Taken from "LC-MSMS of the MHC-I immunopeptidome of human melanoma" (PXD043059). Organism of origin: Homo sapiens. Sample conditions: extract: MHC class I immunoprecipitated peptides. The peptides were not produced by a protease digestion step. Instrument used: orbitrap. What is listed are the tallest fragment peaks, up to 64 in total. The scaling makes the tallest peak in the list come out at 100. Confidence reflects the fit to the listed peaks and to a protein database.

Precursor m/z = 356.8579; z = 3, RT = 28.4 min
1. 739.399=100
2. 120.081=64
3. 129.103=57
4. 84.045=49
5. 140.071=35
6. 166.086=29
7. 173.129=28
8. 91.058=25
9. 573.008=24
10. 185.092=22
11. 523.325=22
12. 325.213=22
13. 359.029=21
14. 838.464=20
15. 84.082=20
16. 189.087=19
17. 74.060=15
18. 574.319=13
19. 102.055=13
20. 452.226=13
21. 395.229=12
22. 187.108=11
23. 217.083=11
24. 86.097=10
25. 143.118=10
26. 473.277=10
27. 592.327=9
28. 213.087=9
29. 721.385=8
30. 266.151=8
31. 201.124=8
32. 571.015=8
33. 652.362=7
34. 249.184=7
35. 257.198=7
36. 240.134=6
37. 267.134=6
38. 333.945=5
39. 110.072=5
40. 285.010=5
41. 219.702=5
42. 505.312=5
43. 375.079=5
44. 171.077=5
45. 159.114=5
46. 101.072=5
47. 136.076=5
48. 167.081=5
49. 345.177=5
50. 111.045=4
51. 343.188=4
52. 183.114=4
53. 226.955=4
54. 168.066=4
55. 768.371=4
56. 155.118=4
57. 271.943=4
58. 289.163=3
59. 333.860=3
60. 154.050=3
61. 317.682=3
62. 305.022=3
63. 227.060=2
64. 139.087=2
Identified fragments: 166.086 is y1 +F, 267.134 is y2 +T, 395.229 is y3 +K, 523.325 is y4 +K, 652.362 is y5 +E, 739.399 is y6 +S, 838.464 is y7 +V, 505.312 is y4-18, 317.682 is y5-18^2, 721.385 is y6-18, 213.087 is b2-18, 102.055 is a1, 345.177 is internal-SEK, 74.060 is imm. T, 84.045 is imm. E-18, 84.082 is imm. K-17, 120.081 is imm. F
Candidates, best first:
1. ETVSEKKTF 99%
Share of listed intensity explained: 45%
Bond coverage: 7 of 8
Measured neutral mass: 1067.552 Da
Order not fixed by the main ion series: E1-T2